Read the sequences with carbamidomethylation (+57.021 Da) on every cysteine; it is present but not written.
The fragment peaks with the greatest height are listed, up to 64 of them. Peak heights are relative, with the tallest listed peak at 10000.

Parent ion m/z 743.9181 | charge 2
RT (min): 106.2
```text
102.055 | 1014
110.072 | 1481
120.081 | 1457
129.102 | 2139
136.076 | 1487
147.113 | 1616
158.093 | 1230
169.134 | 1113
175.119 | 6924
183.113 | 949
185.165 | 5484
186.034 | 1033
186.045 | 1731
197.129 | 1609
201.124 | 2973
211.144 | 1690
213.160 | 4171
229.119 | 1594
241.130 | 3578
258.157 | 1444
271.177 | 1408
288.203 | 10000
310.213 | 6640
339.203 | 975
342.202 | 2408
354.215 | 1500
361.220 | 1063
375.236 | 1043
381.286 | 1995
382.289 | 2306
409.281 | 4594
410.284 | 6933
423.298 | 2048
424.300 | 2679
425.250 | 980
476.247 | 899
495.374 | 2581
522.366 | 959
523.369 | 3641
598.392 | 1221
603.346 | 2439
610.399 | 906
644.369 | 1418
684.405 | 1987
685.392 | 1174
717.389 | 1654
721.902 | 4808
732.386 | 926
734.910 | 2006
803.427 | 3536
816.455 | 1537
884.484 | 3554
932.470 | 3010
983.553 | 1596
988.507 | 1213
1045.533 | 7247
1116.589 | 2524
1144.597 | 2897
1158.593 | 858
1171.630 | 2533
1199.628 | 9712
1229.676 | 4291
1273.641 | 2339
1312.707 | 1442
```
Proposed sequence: TRLALEAEVSELR
Conf.: 0.99
Mods: none; Formula: C63H111N19O22; Theoretical neutral mass: 1485.8151 Da; Mass error: +4.4 ppm; Explained intensity: 43%; Protein match: Myosin-14 (MYH14, Q7Z406); Residues: 1242-1254; Species: Homo sapiens; Order taken from the database: T1-R2, A4-L5, S10-E11
Peak assignments: imm. E (102.055); y(1)-NH3 (158.093); y(1) (175.119); internal EV-CO (201.124); internal EV (229.119); b(2)-NH3 (241.130); b(2) (258.157); y(2)-NH3 (271.177); y(2) (288.203); b(3)-NH3 (354.215); b(4)-NH3 (425.250); y(5) (603.346); b(6) (684.405); y(6) (732.386); precursor-H2O++ (734.910); y(7) (803.427); b(8) (884.484); y(8) (932.470); b(9) (983.553); y(10) (1116.589); a(11) (1171.630); b(11) (1199.628); y(11) (1229.676); b(12) (1312.707)

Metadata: Species of origin: Homo sapiens. Sample details: material: stimulated saliva; extract: LysC and trypsin digest; method: nano-LC C18 reversed phase, Q Exactive HF, top12 DDA HCD. The peptides come from proteins digested with trypsin. The peptide ions were fragmented by HCD.